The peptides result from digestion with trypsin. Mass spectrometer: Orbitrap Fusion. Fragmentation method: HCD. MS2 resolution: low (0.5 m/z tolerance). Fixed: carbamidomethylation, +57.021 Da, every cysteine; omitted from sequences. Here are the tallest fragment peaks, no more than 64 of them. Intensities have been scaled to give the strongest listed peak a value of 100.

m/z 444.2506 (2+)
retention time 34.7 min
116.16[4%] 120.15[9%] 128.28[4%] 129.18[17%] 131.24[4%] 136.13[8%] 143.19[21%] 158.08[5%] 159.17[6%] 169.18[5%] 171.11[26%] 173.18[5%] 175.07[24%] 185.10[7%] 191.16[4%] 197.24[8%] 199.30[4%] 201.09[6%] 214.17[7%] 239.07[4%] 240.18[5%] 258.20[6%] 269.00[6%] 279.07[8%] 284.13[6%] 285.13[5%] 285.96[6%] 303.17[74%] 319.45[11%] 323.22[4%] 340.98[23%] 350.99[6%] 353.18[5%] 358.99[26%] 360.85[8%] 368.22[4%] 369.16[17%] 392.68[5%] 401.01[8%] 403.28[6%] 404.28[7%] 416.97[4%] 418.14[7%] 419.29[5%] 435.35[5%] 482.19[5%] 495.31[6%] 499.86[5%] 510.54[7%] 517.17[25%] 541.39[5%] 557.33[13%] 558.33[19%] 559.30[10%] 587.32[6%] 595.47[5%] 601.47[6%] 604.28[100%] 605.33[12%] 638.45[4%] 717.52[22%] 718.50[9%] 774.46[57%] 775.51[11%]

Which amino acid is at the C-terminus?
Arginine (R)

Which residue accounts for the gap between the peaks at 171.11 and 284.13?
The interval measures 113.02 and matches leucine or isoleucine (L/I), residue mass 113.08.

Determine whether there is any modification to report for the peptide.
No, there is none to report.

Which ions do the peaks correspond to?
- y1, 175.07
- y2, 303.17
- y3, 418.14
- y4, 517.17
- y5, 604.28
- y6, 717.52
- y7, 774.46
- b2, 171.11
- b3, 284.13
- y1-NH3, 158.08
- y5-NH3, 587.32
- b4-H2O, 353.18
- a2, 143.19
- a6, 557.33
- y5+i, 605.33
- y6+i, 718.50
- y7+i, 775.51

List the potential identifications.
IGISVDQR
Confidence: 0.99

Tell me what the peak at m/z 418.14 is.
The signal at m/z 418.14 corresponds to y3, namely the last 3 residues (DQR), charge 1+.